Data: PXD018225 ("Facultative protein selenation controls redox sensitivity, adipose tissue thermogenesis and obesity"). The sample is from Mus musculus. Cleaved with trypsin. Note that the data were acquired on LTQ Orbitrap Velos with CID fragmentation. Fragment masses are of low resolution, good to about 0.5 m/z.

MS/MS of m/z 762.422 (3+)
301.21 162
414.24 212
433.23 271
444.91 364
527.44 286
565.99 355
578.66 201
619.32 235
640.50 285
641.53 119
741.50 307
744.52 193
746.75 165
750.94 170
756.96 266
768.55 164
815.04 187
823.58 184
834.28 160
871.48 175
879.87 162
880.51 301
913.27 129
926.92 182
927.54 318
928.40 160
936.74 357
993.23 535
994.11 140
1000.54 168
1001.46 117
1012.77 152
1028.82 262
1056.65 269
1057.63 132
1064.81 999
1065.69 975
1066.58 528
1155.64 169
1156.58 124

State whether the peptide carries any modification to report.
Yes, the peptide has a TMT 6/10/11-plex tag on the N-terminus.

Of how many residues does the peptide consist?
19 amino acid residues.

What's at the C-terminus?
Arginine (R)

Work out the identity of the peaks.
y4: 433.23
y6: 619.32
y8^2: 444.91
y10^2: 565.99
y15^2: 823.58
y16^2: 879.87
y17^2: 936.74
y18^2: 993.23
b1: 301.21
b2: 414.24
b3: 527.44
b4: 640.50
b5: 768.55
b9: 1155.64
b9^2: 578.66
b13^2: 834.28
b15^2: 926.92
b17^2: 1012.77
y9-NH3: 1000.54
b4+i: 641.53
y9-NH3+i: 1001.46
b9+i: 1156.58

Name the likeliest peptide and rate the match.
- (+229.16)-ALLLQGSNEIELRGEGNSR [0.99]